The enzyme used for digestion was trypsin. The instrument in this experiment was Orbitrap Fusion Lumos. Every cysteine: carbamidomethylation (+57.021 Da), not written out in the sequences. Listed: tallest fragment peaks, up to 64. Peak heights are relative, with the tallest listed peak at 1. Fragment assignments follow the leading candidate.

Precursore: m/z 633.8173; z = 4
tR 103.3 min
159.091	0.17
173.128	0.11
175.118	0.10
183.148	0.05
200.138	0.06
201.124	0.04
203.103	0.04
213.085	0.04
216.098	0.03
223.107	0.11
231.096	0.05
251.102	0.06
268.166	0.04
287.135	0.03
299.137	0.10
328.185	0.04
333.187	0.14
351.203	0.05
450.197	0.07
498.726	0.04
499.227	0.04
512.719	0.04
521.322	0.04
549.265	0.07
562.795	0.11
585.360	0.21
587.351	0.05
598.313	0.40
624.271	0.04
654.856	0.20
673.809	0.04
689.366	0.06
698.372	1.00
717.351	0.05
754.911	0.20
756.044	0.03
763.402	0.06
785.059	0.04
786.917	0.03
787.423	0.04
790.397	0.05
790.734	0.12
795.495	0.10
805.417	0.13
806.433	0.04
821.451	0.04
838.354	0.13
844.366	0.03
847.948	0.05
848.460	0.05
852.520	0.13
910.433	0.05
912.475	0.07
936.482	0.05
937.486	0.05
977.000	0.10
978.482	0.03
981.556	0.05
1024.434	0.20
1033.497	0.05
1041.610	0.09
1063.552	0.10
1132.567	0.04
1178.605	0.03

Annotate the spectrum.
175.118 = y1, 333.187 = y3, 805.417 = y7, 562.795 = y9 2+, 598.313 = y10 2+, 654.856 = y11 2+, 698.372 = y12 2+, 754.911 = y13 2+, 847.948 = y14 2+, 912.475 = y15 2+, 977.000 = y16 2+, 790.397 = y20 3+, 251.102 = b2, 838.354 = b7, 1024.434 = b8, 512.719 = b8 2+, 216.098 = y4-NH3 2+, 689.366 = y12-H2O 2+, 1132.567 = y19-H2O 2+, 223.107 = a2, 173.128 = internal IS-CO, 201.124 = internal IS, 159.091 = imm. W, 790.734 = y20 3+ M+1

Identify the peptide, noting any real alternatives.
YSSNKEEWISLAYRPFLDASR
Est. probability: 99%
Could also be: none in contention
Looks chimeric with: YSQAVPAVTEGPIPEVLK (3+, m/z 633.35): 450.197 = b4, 549.265 = b5, 585.360 = y5, 717.351 = b7, 795.495 = y7, 852.520 = y8, 981.556 = y9